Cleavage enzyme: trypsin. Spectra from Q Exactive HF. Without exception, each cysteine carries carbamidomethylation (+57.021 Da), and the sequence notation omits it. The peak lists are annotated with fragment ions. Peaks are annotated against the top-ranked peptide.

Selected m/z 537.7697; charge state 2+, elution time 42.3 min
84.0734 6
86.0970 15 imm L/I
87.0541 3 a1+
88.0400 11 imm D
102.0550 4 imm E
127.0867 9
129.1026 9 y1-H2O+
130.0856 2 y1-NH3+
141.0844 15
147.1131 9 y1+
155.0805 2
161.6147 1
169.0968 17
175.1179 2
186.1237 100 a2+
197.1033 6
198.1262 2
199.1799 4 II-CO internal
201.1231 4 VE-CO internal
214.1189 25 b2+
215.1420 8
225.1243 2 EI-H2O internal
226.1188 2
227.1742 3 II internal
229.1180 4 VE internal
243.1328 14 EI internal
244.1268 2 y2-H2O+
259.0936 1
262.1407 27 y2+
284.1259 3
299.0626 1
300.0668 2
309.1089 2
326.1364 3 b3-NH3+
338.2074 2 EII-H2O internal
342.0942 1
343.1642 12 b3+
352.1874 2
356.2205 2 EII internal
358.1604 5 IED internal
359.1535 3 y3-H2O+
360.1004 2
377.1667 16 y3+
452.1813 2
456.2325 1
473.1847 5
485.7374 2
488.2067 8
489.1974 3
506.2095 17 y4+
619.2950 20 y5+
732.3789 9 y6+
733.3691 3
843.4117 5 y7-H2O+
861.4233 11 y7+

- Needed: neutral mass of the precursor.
  A neutral mass of 1073.525 Da follows from (m/z − 1.00728) × 2.

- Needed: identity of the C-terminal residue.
  Lysine (K).

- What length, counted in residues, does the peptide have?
  9 residues long.

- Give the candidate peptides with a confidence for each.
  NVEIIEDDK 0.99